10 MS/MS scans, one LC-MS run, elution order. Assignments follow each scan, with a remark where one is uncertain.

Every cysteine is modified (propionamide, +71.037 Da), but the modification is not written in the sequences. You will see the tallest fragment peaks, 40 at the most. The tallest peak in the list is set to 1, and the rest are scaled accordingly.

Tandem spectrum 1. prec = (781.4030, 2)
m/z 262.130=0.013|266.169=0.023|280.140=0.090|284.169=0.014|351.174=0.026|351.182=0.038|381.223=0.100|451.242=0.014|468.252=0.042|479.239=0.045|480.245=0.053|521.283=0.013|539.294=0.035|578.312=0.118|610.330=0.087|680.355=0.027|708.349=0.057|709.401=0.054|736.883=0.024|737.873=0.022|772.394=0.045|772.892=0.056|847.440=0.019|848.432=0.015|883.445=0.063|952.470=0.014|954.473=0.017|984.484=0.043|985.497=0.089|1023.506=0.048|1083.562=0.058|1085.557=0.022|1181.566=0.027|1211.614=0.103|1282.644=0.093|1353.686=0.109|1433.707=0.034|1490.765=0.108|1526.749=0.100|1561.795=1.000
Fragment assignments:
y2 +HK: 284.169
y3 +P: 381.223
y4 +S: 468.252
y5 +A: 539.294
y6 +A: 610.330
y7 +V: 709.401
y8 +C: 883.445
y9 +T: 984.484
y10 +V: 1083.562
y11 +Q: 1211.614
y12 +A: 1282.644
y13 +A: 1353.686
y14 +H: 1490.765
b3 +AHA: 280.140
b4 +A: 351.174
b5 +Q: 479.239
b6 +V: 578.312
b9 +TCV: 952.470
b10 +A: 1023.506
b12 +AS: 1181.566
b14 2+ +PH: 708.349
y5-H2O: 521.283
y14-H2O 2+: 736.883
b3-H2O: 262.130
a5: 451.242
prec-H2O 2+: 772.394
prec-NH3 2+: 772.892
prec: 1561.795
Sequence: AHAAQVTCVAASPHK, probability 99%
Chemical formula: C66H108N22O20S
Theoretical neutral mass: 1560.7831 Da
Organism: Homo sapiens
Stretches of unproven order: none

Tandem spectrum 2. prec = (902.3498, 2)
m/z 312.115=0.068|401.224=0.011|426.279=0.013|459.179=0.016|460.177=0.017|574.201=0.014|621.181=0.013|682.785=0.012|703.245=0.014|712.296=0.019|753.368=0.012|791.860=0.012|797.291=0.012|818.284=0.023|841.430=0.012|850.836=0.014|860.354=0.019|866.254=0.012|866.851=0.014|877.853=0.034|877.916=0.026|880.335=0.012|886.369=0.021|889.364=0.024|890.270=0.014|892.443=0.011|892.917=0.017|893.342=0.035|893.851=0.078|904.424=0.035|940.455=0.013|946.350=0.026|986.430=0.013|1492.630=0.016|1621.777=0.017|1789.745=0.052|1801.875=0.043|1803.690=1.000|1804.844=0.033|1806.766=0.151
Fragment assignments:
y8: 986.430
b2 +CH: 312.115
b3 +F: 459.179
b4 +D: 574.201
b5 +E: 703.245
b6 +D: 818.284
b7 +Q: 946.350
prec-H2O 2+: 893.342
prec-NH3 2+: 893.851
Sequence: CHFDEDQFSSESCK, probability 90%
Chemical formula: C74H106N20O29S2
Theoretical neutral mass: 1802.6876 Da
Organism: Homo sapiens
Stretches of unproven order: C1-H2, F8-K14

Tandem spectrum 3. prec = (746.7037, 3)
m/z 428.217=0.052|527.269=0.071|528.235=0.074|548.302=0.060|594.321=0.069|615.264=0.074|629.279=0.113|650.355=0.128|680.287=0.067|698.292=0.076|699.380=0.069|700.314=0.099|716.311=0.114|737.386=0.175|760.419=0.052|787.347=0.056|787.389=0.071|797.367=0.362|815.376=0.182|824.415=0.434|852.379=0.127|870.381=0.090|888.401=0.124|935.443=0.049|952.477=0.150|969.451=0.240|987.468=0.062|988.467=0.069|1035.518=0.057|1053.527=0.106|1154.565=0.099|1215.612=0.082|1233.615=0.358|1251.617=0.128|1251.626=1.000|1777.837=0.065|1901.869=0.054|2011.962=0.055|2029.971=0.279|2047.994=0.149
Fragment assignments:
y6: 650.355
y7 +S: 737.386
y8 +S: 824.415
y9 +Q: 952.477
y10 +T: 1053.527
y10 2+: 527.269
y11 +T: 1154.565
y12 +P: 1251.626
b7: 700.314
b8 +S: 787.347
b9 +T: 888.401
b10 +V: 987.468
y8-CH4SO: 760.419
y9-NH3: 935.443
y10-H2O: 1035.518
y12-H2O: 1233.615
y20-H2O: 2047.994
b9-H2O: 870.381
b10-H2O: 969.451
b19-H2O: 1901.869
internal PTTQ: 428.217
internal PATEES: 615.264
b10 isotope: 988.467
Sequence: ATPATEESTVPTTQSSAM[Oxidation]LATK, probability 90%
Chemical formula: C92H156N24O38S
Theoretical neutral mass: 2237.0733 Da
Organism: Homo sapiens
Stretches of unproven order: A1-E7, A17-K22

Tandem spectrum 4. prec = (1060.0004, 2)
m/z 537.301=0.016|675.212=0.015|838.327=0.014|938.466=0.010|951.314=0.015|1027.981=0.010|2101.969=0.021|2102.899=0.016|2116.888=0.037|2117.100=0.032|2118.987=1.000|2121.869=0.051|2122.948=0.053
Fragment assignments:
y16 2+: 938.466
b7: 838.327
prec: 2118.987
Sequence: GWGPHCEICPFQGTVAFK, probability 60%

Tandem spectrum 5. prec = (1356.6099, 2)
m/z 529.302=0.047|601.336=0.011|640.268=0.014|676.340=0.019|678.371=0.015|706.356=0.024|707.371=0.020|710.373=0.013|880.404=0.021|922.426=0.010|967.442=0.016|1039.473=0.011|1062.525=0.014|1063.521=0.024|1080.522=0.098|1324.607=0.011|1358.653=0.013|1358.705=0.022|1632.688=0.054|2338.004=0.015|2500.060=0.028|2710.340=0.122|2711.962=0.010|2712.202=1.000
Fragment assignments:
y5: 529.302
y6 +M[Oxidation]: 676.340
y13: 1632.688
y20: 2500.060
b6: 706.356
b7 +C: 880.404
b8 +S: 967.442
b9 +L: 1080.522
b9-H2O: 1062.525
prec-CH4SO 2+: 1324.607
prec: 2712.202
Sequence: VLYCGVCSLPTEYCEYM[Oxidation]PDVAK, probability 90%
Chemical formula: C119H182N26O38S4
Theoretical neutral mass: 2711.1991 Da
Organism: Homo sapiens
Stretches of unproven order: V1-L2, Y3-V6, P10-Y16, P18-K22

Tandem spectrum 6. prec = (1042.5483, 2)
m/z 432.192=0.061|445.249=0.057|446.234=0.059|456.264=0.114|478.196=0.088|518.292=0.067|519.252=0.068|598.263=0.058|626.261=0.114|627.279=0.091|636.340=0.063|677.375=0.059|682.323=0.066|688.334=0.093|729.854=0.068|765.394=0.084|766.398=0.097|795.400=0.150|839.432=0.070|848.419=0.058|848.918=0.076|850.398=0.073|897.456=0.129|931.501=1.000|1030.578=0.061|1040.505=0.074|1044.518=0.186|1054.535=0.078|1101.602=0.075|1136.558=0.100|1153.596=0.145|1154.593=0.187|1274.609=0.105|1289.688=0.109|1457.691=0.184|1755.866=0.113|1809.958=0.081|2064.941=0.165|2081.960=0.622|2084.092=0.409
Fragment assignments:
y8: 931.501
y9 +V: 1030.578
y10 +A: 1101.602
y12 +TS: 1289.688
b4: 518.292
b6 +NY: 795.400
b9 +TSA: 1054.535
b10 +V: 1153.596
y12-H2O 2+: 636.340
y15-NH3 2+: 839.432
b10-NH3: 1136.558
prec: 2084.092
internal YIQN: 519.252
b10 isotope: 1154.593
Sequence: LYIQNYTSAVPGTCLTIR, probability 90%
Chemical formula: C93H150N24O28S
Theoretical neutral mass: 2083.0772 Da
Organism: Homo sapiens
Stretches of unproven order: L1-Q4, N5-Y6, T7-S8, P11-R18

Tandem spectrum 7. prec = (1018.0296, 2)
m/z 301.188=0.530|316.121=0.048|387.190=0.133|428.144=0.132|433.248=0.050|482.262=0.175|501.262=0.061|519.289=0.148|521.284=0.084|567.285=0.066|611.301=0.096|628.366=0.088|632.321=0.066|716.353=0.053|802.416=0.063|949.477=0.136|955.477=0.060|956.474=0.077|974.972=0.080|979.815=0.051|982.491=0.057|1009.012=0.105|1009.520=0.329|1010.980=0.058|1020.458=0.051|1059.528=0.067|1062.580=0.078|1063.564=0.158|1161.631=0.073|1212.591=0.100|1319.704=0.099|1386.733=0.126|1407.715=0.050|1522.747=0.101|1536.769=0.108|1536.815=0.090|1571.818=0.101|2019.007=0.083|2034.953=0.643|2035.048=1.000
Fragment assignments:
y3 +PGK: 301.188
y6 +DVL: 628.366
y7 +C: 802.416
y8 +F: 949.477
y9 +I: 1062.580
y10 +V: 1161.631
y12 +GT: 1319.704
b4: 387.190
b7 +IES: 716.353
b5-H2O: 482.262
b6-H2O: 611.301
b10-H2O: 955.477
prec-H2O 2+: 1009.012
prec-NH3 2+: 1009.520
prec: 2035.048
Sequence: VGETIESGTVIFCDVLPGK, probability 90%
Chemical formula: C90H147N21O30S
Theoretical neutral mass: 2034.0343 Da
Organism: Homo sapiens
Stretches of unproven order: V1-T4, I5-S7, G8-T9, D14-L16, P17-K19

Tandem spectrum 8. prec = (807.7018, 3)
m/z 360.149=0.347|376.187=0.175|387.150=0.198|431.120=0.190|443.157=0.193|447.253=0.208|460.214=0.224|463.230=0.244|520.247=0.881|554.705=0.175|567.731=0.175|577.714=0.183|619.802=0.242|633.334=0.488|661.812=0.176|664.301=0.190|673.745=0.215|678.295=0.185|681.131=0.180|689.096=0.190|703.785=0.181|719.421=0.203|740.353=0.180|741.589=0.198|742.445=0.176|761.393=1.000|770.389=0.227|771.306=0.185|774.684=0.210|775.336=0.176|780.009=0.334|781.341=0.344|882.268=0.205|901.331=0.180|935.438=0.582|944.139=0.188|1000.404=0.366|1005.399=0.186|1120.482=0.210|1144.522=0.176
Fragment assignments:
y3 +SNR: 376.187
y4 +S: 463.230
y5 +G: 520.247
y6 +I: 633.334
y7 +Q: 761.393
y8 +C: 935.438
b7: 901.331
b8 +V: 1000.404
Sequence: EGYCFTEVLQNMCQIGSSNR, probability 90%
Chemical formula: C100H157N29O35S3
Theoretical neutral mass: 2420.0559 Da
Organism: Homo sapiens
Stretches of unproven order: E1-E7, L9-M12, S18-R20

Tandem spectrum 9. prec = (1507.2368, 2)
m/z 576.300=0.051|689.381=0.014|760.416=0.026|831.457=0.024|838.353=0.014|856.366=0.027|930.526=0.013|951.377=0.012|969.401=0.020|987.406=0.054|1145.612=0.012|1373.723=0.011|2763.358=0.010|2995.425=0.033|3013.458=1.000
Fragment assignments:
y5: 576.300
y6 +I: 689.381
y7 +A: 760.416
y8 +A: 831.457
y9 +V: 930.526
y11 +SQ: 1145.612
y13 +DL: 1373.723
y27: 2763.358
b9: 856.366
b10 +M: 987.406
b9-H2O: 838.353
b10-H2O: 969.401
prec: 3013.458
Sequence: SYSSSSGSLMPSLENLDLSQVAAISNDLK, probability 90%
Chemical formula: C127H209N33O49S
Theoretical neutral mass: 3012.4598 Da
Organism: Homo sapiens
Stretches of unproven order: S1-Y2, S3-L9, P11-L16, D17-L18, S19-Q20, S25-K29

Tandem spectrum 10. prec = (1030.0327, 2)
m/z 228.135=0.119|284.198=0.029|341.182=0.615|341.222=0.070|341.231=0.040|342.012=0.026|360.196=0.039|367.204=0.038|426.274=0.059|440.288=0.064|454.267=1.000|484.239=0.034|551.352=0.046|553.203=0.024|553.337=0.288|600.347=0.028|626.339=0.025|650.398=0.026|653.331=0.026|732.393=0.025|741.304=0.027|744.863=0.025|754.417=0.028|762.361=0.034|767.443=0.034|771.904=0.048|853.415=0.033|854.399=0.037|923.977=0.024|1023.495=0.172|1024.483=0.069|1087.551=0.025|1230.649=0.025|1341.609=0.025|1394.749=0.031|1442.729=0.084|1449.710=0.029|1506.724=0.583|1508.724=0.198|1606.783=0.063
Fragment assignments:
y9: 1023.495
y14: 1506.724
y17 2+ +QLV: 923.977
b3 +[Acetyl]-AVQ: 341.182
b4 +L: 454.267
b5 +V: 553.337
b6 +P: 650.398
y12-CH4SO: 1230.649
y14-CH4SO: 1442.729
y14-H2O 2+: 744.863
a4: 426.274
internal VQ: 228.135
internal LGL: 284.198
internal VQL: 341.222
internal VQLV: 440.288
internal PDSAL: 484.239
Sequence: [Acetyl]-AVQLVPDSALGLLM[Oxidation]MTEGR, probability 50% / [Acetyl]-AVQLVPDSALGLLMM[Oxidation]TEGR, probability 35%
Organism: Homo sapiens

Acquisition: The sample comes from Homo sapiens. Conditions of this sample: material: cerebral cortex; clinical group: chronic traumatic encephalopathy; extract: sarkosyl-insoluble fraction. Digested with trypsin. Run on timsTOF Pro.